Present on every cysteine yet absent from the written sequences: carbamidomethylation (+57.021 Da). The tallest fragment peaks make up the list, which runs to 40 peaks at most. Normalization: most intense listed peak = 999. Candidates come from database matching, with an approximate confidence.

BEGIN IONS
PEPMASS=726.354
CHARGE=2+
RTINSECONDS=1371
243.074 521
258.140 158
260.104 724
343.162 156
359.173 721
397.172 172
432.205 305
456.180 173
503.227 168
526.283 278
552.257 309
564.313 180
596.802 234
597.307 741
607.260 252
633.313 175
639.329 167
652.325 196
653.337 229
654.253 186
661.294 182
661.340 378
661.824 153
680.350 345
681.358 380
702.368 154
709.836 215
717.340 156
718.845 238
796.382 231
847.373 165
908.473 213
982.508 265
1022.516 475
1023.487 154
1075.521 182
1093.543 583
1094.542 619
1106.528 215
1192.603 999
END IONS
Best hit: MQVANIDKFEEK 99%
PTMs: none; Molecular formula: C63H102N16O21S; Bonds covered: 6 of 11; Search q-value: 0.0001; Measured neutral mass: 1450.693 Da; Residues the ladder does not order: M1-Q2, I6-D7, F9-K12
Annotation: y10 = 1192.603 | b2 = 260.104 | b3 = 359.173 | y9 isotope = 1094.542 | y9 = 1093.543 | b2-NH3 = 243.074 | y8 = 1022.516 | y5 = 680.350 | y4 = 552.257 | y10 2+ = 596.802 | y7 = 908.473 | y11-NH3 2+ = 652.325 | y9-H2O = 1075.521 | b6-H2O = 639.329 | y2-H2O = 258.140 | precursor-H2O 2+ = 717.340

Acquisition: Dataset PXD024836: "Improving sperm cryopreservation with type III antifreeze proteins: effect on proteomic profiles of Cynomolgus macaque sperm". Sample details: organism: Macaca fascicularis; material: sperm. The digesting enzyme was trypsin. Instrument: timsTOF Pro.